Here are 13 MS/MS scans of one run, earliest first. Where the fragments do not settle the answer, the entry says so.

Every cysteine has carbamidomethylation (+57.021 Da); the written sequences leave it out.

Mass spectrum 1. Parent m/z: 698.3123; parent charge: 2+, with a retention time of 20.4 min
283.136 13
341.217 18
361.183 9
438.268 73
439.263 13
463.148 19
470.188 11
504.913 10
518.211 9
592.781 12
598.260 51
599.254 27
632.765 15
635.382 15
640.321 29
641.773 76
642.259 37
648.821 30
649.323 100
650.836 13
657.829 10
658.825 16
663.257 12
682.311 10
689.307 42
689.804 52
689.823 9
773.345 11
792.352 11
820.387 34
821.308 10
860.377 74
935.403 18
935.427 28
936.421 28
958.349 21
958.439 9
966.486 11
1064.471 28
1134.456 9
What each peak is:
m/z 341.217: y3
m/z 438.268: y4
m/z 820.387: y7
m/z 935.427: y8
m/z 1064.471: y9
m/z 598.260: y10 2+
m/z 641.773: y11 2+
m/z 663.257: b6
m/z 958.349: b8
m/z 635.382: y6-H3PO4
m/z 966.486: y9-H3PO4
m/z 592.781: y11-H3PO4 2+
m/z 632.765: y11-H2O 2+
m/z 773.345: b7-H2O
m/z 860.377: b8-H3PO4
m/z 1134.456: b10-H2O
m/z 649.323: prec-H3PO4 2+
m/z 689.307: prec-H2O 2+
m/z 689.804: prec-NH3 2+
m/z 463.148: int(SMED)
First choice: LSMEDSKS(+79.97)PPPK (high, 90%); else LSMEDS(+79.97)KSPPPK (very low, 5%)
The fragments leave the site open.
Formula: C56H95N14O23PS | Cleavages seen: 8 of 11 | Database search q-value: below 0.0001 | Precursor neutral mass: 1394.610 Da

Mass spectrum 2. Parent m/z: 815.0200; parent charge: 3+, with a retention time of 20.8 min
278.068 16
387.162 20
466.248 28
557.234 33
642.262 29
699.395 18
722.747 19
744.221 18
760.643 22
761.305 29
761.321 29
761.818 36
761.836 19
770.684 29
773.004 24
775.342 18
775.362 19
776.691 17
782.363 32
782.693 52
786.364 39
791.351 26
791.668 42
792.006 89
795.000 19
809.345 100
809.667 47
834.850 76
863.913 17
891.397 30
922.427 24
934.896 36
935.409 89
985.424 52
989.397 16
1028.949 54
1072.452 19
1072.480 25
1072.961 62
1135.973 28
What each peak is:
m/z 466.248: y4
m/z 642.262: y12 2+
m/z 761.321: y14 2+
m/z 834.850: y15 2+
m/z 891.397: y16 2+
m/z 934.896: y17 2+
m/z 985.424: y18 2+
m/z 1028.949: y19 2+
m/z 1072.480: y20 2+
m/z 387.162: b5
m/z 775.362: b9
m/z 922.427: b10
m/z 989.397: b20 2+
m/z 557.234: b7-H2O
m/z 782.363: prec-H3PO4 3+
m/z 809.345: prec-NH3 3+
m/z 761.818: y14 2+ iso1
m/z 782.693: prec-H3PO4 3+ iso1
First choice: AGGNSSTSIFTHPS(+79.97)SSGGHQGPHR (very low, 30%); else AGGNSSTSIFTHPSS(+79.97)SGGHQGPHR (very low, 30%); else AGGNSSTSIFTHPSSS(+79.97)GGHQGPHR (very low, 30%)
The fragments leave the site open.
Precursor neutral mass: 2442.038 Da

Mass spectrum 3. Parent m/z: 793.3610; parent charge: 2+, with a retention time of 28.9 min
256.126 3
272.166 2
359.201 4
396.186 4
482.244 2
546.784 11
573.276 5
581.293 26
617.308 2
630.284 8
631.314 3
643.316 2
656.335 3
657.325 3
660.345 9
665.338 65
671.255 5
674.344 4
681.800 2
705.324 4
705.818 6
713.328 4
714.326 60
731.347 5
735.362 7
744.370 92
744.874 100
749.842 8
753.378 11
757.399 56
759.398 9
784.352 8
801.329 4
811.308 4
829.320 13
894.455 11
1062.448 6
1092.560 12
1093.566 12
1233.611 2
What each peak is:
m/z 359.201: y3
m/z 660.345: y6
m/z 757.399: y7
m/z 894.455: y8
m/z 1092.560: y10
m/z 546.784: y10 2+
m/z 630.284: y11 2+
m/z 714.326: y13 2+
m/z 749.842: y14 2+
m/z 256.126: b3
m/z 829.320: b8
m/z 643.316: y6-NH3
m/z 581.293: y11-H3PO4 2+
m/z 665.338: y13-H3PO4 2+
m/z 705.324: y13-H2O 2+
m/z 705.818: y13-NH3 2+
m/z 396.186: b5-H3PO4
m/z 731.347: b8-H3PO4
m/z 811.308: b8-H2O
m/z 657.325: b14-H3PO4 2+
m/z 801.329: a8
m/z 744.370: prec-H3PO4 2+
m/z 784.352: prec-H2O 2+
m/z 671.255: int(PAS(+79.97)PTH)
m/z 744.874: prec-H3PO4 2+ iso1
m/z 1093.566: y10 iso1
First choice: SAPAS(+79.97)PTHPGLMSPR (very high, 99%)
Formula: C64H105N20O23PS | Cleavages seen: 9 of 14 | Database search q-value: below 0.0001 | Precursor neutral mass: 1584.707 Da

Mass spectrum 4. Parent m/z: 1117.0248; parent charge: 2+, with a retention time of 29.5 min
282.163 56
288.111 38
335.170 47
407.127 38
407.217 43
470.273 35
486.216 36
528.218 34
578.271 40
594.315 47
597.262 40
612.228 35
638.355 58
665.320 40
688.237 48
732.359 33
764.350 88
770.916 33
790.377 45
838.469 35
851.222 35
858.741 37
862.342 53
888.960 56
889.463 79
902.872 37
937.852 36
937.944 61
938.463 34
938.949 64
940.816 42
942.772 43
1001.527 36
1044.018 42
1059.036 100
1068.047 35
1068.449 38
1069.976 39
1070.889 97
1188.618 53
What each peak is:
m/z 937.944: y19 2+
m/z 1001.527: y10-H3PO4
m/z 888.960: y19-H3PO4 2+
m/z 764.350: b9-H2O
m/z 1068.047: prec-H3PO4 2+
m/z 889.463: y19-H3PO4 2+ iso1
First choice: ESAAPASPAPSPAPS(+79.97)PTPAPPQK (very low, 30%); else ESAAPASPAPSPAPSPT(+79.97)PAPPQK (very low, 30%)
The fragments leave the site open.
Precursor neutral mass: 2232.035 Da

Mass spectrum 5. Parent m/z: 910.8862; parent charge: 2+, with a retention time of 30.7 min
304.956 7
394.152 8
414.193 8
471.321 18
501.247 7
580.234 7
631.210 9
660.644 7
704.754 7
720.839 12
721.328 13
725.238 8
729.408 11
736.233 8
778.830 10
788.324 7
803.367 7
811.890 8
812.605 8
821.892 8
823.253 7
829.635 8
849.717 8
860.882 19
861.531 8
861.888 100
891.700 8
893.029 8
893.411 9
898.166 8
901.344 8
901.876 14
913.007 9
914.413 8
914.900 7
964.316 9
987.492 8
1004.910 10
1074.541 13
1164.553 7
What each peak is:
m/z 471.321: y4
m/z 729.408: y6
m/z 987.492: y8
m/z 1074.541: y9
m/z 778.830: y12 2+
m/z 394.152: b3
m/z 580.234: b4
m/z 861.888: prec-H3PO4 2+
m/z 901.876: prec-H2O 2+
First choice: TYEWS(+79.97)SEEEEPVKK (moderate, 75%); else TYEWSS(+79.97)EEEEPVKK (very low, 15%)
The fragments leave the site open.
Precursor neutral mass: 1819.758 Da

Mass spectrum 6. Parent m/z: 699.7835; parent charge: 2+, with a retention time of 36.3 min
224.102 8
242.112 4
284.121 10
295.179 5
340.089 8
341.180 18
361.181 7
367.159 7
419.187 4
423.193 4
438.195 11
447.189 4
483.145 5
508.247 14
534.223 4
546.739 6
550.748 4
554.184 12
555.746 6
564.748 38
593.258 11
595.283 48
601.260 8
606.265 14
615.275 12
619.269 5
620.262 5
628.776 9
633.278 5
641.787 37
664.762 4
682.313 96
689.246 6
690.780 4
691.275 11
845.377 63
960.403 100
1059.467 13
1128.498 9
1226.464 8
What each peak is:
m/z 361.181: y3
m/z 508.247: y4
m/z 595.283: y5
m/z 682.313: y6
m/z 845.377: y7
m/z 423.193: y7 2+
m/z 960.403: y8
m/z 1059.467: y9
m/z 1226.464: y10
m/z 340.089: b3
m/z 554.184: b5
m/z 1128.498: y10-H3PO4
m/z 564.748: y10-H3PO4 2+
m/z 615.275: y11-H3PO4 2+
m/z 242.112: b3-H3PO4
m/z 341.180: b4-H3PO4
m/z 619.269: b6-H3PO4
m/z 690.780: prec-H2O 2+
m/z 483.145: int(TS(+79.97)VD)
First choice: ATS(+79.97)VDYSSFADR (very high, 98%)
Formula: C56H84N15O25P | Cleavages seen: 8 of 11 | Precursor neutral mass: 1397.552 Da

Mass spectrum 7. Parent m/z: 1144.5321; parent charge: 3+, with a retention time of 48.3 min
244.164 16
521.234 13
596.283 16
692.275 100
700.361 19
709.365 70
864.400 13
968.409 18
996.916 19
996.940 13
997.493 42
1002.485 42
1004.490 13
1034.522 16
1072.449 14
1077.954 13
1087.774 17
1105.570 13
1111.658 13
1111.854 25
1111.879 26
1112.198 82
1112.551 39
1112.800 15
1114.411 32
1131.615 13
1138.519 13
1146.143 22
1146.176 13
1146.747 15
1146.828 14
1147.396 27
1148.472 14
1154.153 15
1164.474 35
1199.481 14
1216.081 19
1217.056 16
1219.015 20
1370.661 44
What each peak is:
m/z 244.164: y2
m/z 700.361: y7
m/z 997.493: y10
m/z 1164.474: y11
m/z 968.409: y19 2+
m/z 996.940: y20 2+
m/z 1199.481: y24 2+
m/z 596.283: b5
m/z 709.365: b6
m/z 1034.522: b9
m/z 1105.570: b10
m/z 1111.854: prec-H3PO4 3+
m/z 1138.519: prec-H2O 3+
First choice: HLDMVLPEVASSCGPSTSPSNTS(+79.97)PEAGPSSQPK (moderate, 70%); else HLDMVLPEVASSCGPSTS(+79.97)PSNTSPEAGPSSQPK (very low, 10%)
The fragments leave the site open.
Precursor neutral mass: 3430.574 Da

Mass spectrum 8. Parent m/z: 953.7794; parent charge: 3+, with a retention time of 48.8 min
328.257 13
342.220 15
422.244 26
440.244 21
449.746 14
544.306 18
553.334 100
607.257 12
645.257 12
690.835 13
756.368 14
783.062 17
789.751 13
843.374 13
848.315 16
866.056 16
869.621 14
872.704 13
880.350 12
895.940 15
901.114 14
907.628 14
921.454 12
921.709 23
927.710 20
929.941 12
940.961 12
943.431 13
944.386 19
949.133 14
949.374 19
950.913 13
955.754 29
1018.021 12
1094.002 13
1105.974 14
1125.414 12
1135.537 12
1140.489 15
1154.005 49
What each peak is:
m/z 756.368: y14 2+
m/z 1154.005: y21 2+
m/z 440.244: b5
m/z 553.334: b6
m/z 422.244: b5-H2O
First choice: APASLLPPAPEHS(+79.97)PPSS(+79.97)PLTQPPEGPK (very low, 20%); else APASLLPPAPEHS(+79.97)PPSSPLT(+79.97)QPPEGPK (very low, 15%); else APASLLPPAPEHSPPSS(+79.97)PLT(+79.97)QPPEGPK (very low, 10%)
The fragments leave the site open.
Precursor neutral mass: 2858.316 Da

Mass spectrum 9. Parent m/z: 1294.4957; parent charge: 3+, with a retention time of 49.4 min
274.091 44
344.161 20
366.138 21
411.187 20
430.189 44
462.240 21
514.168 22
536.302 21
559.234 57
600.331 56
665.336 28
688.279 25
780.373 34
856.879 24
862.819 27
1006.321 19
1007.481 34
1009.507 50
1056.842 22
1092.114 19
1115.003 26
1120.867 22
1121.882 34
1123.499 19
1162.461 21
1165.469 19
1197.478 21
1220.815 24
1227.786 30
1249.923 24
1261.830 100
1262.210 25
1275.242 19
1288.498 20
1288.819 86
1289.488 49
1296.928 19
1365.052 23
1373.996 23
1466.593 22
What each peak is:
m/z 536.302: y4
m/z 665.336: y5
m/z 780.373: y6
m/z 1007.481: y8
m/z 856.879: y14 2+
m/z 430.189: b4
m/z 559.234: b5
m/z 688.279: b6
m/z 1120.867: b20 2+
m/z 1249.923: b22-H2O 2+
m/z 1261.830: prec-H3PO4 3+
m/z 1288.498: prec-H2O 3+
m/z 1288.819: prec-NH3 3+
First choice: SDVQEESEGS(+79.97)DTDDNKDS(+79.97)AAFEDNEVQDEFLEK (very low, 15%); else SDVQEES(+79.97)EGS(+79.97)DTDDNKDSAAFEDNEVQDEFLEK (very low, 10%); else SDVQEES(+79.97)EGSDTDDNKDS(+79.97)AAFEDNEVQDEFLEK (very low, 10%); else SDVQEESEGS(+79.97)DT(+79.97)DDNKDSAAFEDNEVQDEFLEK (very low, 5%)
The fragments leave the site open.
Precursor neutral mass: 3880.465 Da

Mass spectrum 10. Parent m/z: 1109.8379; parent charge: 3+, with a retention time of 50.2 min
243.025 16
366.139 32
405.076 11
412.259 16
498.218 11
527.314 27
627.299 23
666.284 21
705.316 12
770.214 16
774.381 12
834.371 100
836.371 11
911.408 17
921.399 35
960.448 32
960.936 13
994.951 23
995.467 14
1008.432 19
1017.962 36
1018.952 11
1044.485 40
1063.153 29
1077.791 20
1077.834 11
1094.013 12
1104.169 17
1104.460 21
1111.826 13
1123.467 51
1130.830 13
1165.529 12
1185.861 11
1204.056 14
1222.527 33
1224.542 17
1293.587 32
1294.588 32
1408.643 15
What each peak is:
m/z 412.259: y4
m/z 666.284: y6
m/z 834.371: y8
m/z 921.399: y9
m/z 1008.432: y10
m/z 1123.467: y11
m/z 1222.527: y12
m/z 1408.643: y14
m/z 1017.962: y20 2+
m/z 527.314: b5
m/z 774.381: b7
m/z 1165.529: b10
m/z 1293.587: b11
m/z 960.448: y19-H2O 2+
m/z 960.936: y19-NH3 2+
m/z 1104.169: prec-NH3 3+
m/z 627.299: int(PSLDDV)
m/z 1294.588: b11 iso1
First choice: LAQTLSCNYNQPSLDDVSVVDSSPASS(+79.97)PPAK (moderate, 75%); else LAQTLSCNYNQPSLDDVSVVDSSPAS(+79.97)SPPAK (very low, 15%)
The fragments leave the site open.
Precursor neutral mass: 3326.492 Da

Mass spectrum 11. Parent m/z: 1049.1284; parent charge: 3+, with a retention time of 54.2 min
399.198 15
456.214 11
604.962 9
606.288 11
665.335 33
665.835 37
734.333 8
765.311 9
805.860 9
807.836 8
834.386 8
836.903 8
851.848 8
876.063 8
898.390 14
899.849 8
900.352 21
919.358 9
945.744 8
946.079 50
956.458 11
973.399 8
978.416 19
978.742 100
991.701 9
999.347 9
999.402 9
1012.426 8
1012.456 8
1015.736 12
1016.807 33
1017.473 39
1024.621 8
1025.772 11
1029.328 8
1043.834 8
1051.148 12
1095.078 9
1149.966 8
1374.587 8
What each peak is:
m/z 665.335: y12 2+
m/z 898.390: y16 2+
m/z 399.198: b4
m/z 456.214: b5
m/z 899.849: b17-H2O 2+
m/z 900.352: b17-NH3 2+
m/z 665.835: y12 2+ iso1
First choice: AAQQGEPHPEFSADS(+79.97)PSPGLNMELEDIAK (very low, 35%); else AAQQGEPHPEFSADSPS(+79.97)PGLNMELEDIAK (very low, 20%)
The fragments leave the site open.
Precursor neutral mass: 3144.363 Da

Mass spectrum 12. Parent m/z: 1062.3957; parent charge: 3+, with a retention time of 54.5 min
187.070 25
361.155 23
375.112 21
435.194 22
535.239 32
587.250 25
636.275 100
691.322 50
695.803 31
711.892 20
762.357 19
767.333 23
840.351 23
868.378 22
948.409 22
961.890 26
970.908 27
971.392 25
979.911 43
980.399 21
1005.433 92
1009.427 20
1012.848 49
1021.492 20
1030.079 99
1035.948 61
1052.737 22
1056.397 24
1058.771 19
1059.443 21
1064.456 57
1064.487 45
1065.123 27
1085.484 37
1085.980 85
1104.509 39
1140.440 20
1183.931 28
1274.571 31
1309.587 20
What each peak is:
m/z 535.239: y5
m/z 636.275: y6
m/z 767.333: y7
m/z 1012.848: y18 2+
m/z 1183.931: y21 2+
m/z 361.155: b3
m/z 587.250: b5
m/z 1274.571: b11
m/z 1056.397: prec-H2O 3+
First choice: M(+15.99)NVPETMNEVLDMS(+79.97)DDEGEDAMTGDTDK (moderate, 80%)
Precursor neutral mass: 3184.165 Da

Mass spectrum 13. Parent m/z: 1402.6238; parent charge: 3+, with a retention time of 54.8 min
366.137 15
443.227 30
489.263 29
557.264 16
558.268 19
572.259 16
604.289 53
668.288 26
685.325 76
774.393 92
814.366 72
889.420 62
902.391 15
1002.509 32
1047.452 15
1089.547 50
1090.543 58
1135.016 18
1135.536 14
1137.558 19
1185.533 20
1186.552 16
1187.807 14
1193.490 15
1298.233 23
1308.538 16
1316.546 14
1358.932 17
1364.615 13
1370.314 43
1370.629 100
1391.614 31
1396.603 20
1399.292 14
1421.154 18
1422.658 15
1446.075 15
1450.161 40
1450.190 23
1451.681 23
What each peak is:
m/z 489.263: y4
m/z 604.289: y5
m/z 774.393: y7
m/z 889.420: y8
m/z 1002.509: y9
m/z 1089.547: y10
m/z 1135.016: y20 2+
m/z 1185.533: y21 2+
m/z 1421.154: y25 2+
m/z 443.227: b4
m/z 557.264: b5
m/z 685.325: b6
m/z 814.366: b7
m/z 1193.490: b10
m/z 1308.538: b11
m/z 1446.075: b25 2+
m/z 668.288: b6-NH3
m/z 1047.452: b9-NH3
m/z 1396.603: prec-H2O 3+
m/z 1090.543: y10 iso1
First choice: NSIQNQESYEDGPCTITSNKNS(+79.97)DNNLLSLDGLDNEVK (low, 50%); else NSIQNQESYEDGPCTITS(+79.97)NKNSDNNLLSLDGLDNEVK (very low, 30%); else NSIQNQESYEDGPCTIT(+79.97)SNKNSDNNLLSLDGLDNEVK (very low, 5%)
The fragments leave the site open.
Precursor neutral mass: 4204.850 Da

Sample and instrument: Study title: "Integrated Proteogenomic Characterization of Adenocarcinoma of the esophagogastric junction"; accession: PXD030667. Source species: Homo sapiens. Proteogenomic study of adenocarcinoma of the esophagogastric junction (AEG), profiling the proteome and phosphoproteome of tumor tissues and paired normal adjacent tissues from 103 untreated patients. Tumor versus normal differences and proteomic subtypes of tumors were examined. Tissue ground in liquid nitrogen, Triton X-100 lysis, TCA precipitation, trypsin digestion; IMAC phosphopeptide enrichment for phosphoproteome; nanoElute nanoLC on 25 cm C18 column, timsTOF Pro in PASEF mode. Digest: trypsin.